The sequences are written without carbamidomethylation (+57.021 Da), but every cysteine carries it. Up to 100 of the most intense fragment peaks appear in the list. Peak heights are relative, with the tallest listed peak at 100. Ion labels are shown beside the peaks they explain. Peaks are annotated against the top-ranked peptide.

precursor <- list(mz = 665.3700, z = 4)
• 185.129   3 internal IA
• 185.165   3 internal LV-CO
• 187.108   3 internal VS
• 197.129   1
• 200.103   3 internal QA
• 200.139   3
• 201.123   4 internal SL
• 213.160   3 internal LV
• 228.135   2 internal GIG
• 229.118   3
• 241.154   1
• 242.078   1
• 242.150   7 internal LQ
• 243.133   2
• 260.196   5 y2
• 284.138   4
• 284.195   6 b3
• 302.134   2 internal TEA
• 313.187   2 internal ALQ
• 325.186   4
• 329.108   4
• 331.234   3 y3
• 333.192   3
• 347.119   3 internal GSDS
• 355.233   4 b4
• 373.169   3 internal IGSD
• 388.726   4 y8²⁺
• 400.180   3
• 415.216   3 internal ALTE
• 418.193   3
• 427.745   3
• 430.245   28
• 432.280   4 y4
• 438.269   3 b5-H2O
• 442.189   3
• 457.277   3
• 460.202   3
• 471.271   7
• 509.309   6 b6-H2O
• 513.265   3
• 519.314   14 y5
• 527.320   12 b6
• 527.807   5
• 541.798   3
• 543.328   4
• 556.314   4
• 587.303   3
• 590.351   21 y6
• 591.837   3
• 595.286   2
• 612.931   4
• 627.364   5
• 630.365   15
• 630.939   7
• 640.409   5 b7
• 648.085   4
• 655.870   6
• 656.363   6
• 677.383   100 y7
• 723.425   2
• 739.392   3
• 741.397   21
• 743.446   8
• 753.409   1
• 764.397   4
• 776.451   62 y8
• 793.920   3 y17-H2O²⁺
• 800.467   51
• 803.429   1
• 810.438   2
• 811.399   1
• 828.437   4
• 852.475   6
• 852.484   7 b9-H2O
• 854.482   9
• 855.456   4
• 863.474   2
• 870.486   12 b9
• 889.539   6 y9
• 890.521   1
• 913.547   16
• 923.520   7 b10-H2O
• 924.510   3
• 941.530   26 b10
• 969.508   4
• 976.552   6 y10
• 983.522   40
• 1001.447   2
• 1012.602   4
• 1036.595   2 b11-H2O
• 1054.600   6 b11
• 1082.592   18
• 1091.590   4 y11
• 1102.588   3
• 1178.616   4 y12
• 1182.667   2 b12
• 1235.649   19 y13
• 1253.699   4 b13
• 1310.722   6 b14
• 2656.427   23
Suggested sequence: LGIATALTEALQAGIGSDSLVSASTALK [99%]
Mods: none
Elemental formula: C115H200N30O41
Mass error: +0.8 ppm
Neutral mass: 2657.451 Da
Order taken from the database: L1-I3, T5-A6, T8-E9, L27-K28

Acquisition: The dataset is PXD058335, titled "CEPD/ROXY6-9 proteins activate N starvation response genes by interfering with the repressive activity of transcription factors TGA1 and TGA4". Derived from Arabidopsis thaliana. Experimental condition: strain: Col-0; material: root; treatment: biotin 150 µM, 1 h; extract: streptavidin pull-down of biotinylated proteins. The digest was prepared with trypsin. Acquired on Q Exactive HF. Fragment m/z values are singly charged equivalents where a charge could be assigned, and as recorded otherwise.